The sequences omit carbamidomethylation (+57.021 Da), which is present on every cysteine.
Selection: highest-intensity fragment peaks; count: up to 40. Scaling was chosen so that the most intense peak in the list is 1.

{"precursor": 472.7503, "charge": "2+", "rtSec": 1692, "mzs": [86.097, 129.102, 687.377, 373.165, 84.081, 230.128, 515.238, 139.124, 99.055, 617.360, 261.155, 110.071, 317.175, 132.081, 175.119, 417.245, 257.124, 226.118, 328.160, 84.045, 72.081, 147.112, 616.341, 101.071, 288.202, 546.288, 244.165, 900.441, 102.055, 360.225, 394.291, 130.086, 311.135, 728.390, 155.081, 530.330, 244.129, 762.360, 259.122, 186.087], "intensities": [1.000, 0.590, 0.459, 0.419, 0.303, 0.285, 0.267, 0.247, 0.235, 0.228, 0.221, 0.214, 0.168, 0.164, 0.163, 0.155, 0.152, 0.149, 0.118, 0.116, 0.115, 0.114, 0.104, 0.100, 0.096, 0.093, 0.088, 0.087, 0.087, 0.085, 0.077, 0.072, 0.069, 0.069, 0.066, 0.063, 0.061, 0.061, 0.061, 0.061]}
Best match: AWANAAVNK [secure]
PTMs: none
Molecular formula: C42H65N13O12
Theoretical neutral mass: 943.4876 Da
Mass error: -1.6 ppm
Intensity explained: 37%
Backbone bonds with an ion: 5 of 8
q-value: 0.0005
Precursor neutral mass: 943.486 Da
Explained peaks: 72.081 -> imm V | 84.081 -> imm K-NH3 | 129.102 -> y1-H2O+ | 130.086 -> y1-NH3+ | 147.112 -> y1+ | 230.128 -> a2+ | 244.129 -> y2-NH3+ | 257.124 -> internal ANA | 261.155 -> y2+ | 328.160 -> internal ANAA | 360.225 -> y3+ | 616.341 -> y6+ | 687.377 -> y7+

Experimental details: Source organism: Schistosoma mansoni. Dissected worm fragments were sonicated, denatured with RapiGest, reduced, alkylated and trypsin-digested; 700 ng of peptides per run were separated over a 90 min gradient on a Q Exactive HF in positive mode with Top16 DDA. The protease here was trypsin. Mass spectrometer: Q Exactive HF.